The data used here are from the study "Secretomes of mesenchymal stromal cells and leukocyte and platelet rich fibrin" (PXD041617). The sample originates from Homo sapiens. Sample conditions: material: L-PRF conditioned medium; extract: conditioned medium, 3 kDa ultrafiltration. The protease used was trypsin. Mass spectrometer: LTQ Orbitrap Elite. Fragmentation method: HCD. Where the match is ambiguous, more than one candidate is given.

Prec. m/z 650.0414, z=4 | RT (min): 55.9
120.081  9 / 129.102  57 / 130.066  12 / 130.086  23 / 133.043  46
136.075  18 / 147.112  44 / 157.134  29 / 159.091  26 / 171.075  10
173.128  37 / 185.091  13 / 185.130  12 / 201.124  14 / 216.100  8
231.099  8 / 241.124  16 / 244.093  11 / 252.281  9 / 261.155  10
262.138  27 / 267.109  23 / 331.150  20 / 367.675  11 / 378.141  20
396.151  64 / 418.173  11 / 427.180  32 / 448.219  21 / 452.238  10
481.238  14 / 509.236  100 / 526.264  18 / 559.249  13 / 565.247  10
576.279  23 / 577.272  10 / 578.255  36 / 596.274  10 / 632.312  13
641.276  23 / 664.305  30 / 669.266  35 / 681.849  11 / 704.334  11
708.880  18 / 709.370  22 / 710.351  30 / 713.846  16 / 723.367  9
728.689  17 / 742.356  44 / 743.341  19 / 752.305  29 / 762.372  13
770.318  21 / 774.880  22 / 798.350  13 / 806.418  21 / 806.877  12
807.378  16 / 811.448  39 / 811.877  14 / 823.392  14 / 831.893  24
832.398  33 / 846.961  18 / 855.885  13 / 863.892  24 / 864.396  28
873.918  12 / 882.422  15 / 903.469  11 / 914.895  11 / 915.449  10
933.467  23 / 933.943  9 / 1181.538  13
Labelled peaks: 147.11 y1 +K, 262.14 y2 +D, 448.22 y3 +W, 576.28 y4 +Q, 664.31 y10 2+, 713.85 y11 2+ +V, 742.36 y12 2+ +G, 806.88 y13 2+ +E, 863.89 y14 2+ +N, 267.11 b2 +HE, 396.15 b3 +E, 509.24 b4 +I, 669.27 b5 +C(cam), 770.32 b6 +T, 129.10 y1-H2O, 130.09 y1-NH3, 216.10 y3-NH3 2+, 559.25 y4-NH3, 632.31 y10-CH4SO 2+, 710.35 y12-CH4SO 2+, 774.88 y13-CH4SO 2+, 798.35 y13-NH3 2+, 831.89 y14-CH4SO 2+, 378.14 b3-H2O, 752.31 b6-H2O, 427.18 b7-H2O 2+, 481.24 a4, 641.28 a5, 244.09 internal NE, 133.04 imm(C(cam)), 136.08 imm(Y), 159.09 imm(W), 807.38 y13 2+ iso1, 832.40 y14-CH4SO 2+ iso1, 864.40 y14 2+ iso1
Peptide: HEEIC(cam)TTNEGVM(ox)YRIGDQWDK [almost certain]
Mods: carbamidomethylation on C5 and oxidation on M12 | Intensity explained: 60% | Bonds covered: 14 of 20 | Protein: Fibronectin (FN1, P02751) | Position in protein: 466-486 | Cleavage: one end was not made by the enzyme | Residues whose order the peaks leave open: H1-E2, M12-D17